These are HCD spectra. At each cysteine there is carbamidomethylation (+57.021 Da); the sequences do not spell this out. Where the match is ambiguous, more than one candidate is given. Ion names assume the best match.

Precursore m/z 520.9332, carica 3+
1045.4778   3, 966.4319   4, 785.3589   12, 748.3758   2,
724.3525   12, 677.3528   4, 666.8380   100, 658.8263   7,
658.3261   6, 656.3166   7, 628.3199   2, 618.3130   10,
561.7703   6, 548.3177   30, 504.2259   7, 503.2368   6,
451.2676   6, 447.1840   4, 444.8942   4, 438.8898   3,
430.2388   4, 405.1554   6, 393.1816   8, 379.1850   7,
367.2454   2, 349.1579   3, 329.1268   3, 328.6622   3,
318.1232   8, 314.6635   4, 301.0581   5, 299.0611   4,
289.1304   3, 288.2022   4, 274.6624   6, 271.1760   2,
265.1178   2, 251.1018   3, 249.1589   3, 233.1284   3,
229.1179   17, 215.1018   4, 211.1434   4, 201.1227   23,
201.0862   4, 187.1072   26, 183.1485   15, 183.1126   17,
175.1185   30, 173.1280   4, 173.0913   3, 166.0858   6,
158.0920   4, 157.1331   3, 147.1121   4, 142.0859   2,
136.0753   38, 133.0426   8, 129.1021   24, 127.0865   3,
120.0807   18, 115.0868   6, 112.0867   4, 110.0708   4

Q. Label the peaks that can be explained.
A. 175.1185 = y1 +R; 288.2022 = y2 +L; 451.2676 = y3 +Y; 548.3177 = y4 +P; 274.6624 = y4++; 966.4319 = y7 +CEE; 561.7703 = y8++ +R; 618.3130 = y9++ +I; 666.8380 = y10++ +P; 444.8942 = y10+++; 724.3525 = y11++ +D; 229.1179 = b2 +ID; 158.0920 = y1-NH3; 271.1760 = y2-NH3; 658.3261 = y10-NH3++; 201.1227 = a2; 183.1485 = internal-PI-CO; 211.1434 = internal-PI; 367.2454 = internal-PIR; 656.3166 = internal-PIRCE; 785.3589 = internal-PIRCEE; 112.0867 = immonium R-NH3; 133.0426 = immonium C(cam); 136.0753 = immonium Y; 658.8263 = y10-NH3++ isotope

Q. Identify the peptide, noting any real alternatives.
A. IDPIRCEEPYLR (99%)